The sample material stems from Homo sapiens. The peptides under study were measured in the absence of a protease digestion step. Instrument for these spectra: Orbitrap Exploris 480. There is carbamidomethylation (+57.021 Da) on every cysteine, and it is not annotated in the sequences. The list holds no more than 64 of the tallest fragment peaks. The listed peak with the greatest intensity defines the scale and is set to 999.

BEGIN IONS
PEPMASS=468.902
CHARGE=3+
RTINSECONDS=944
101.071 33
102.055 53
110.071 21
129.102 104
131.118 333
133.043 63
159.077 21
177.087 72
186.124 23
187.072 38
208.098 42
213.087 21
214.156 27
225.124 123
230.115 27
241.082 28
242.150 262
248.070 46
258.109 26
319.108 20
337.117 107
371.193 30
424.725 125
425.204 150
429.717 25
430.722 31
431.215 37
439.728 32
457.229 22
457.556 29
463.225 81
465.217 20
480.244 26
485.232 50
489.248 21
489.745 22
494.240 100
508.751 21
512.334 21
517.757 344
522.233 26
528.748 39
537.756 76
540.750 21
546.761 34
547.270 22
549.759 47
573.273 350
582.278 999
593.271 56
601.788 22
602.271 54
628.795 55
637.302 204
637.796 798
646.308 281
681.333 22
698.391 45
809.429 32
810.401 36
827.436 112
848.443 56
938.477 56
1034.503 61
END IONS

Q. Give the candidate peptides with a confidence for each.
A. {"LQEGEGRLGKCSA": "99%"}

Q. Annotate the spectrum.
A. 101.071 [imm. Q], 102.055 [imm. E], 133.043 [imm. C(cam)], 159.077 [y2-H2O], 177.087 [y2], 186.124 [int. GK], 187.072 [int. EG], 214.156 [a2], 225.124 [b2-NH3], 230.115 [int. QE-CO], 242.150 [b2], 248.070 [int. CS], 258.109 [int. QE], 319.108 [y3-H2O], 337.117 [y3], 371.193 [b3], 424.725 [y8 2+], 463.225 [parent-NH3 3+], 465.217 [y4], 480.244 [y9-H2O 2+], 489.248 [y9 2+], 489.745 [y9 2+ iso1], 508.751 [y10-H2O 2+], 517.757 [y10 2+], 522.233 [y5], 573.273 [y11-H2O 2+], 582.278 [y11 2+], 637.302 [y12-H2O 2+], 637.796 [y12-NH3 2+], 646.308 [y12 2+], 848.443 [y8], 1034.503 [y10]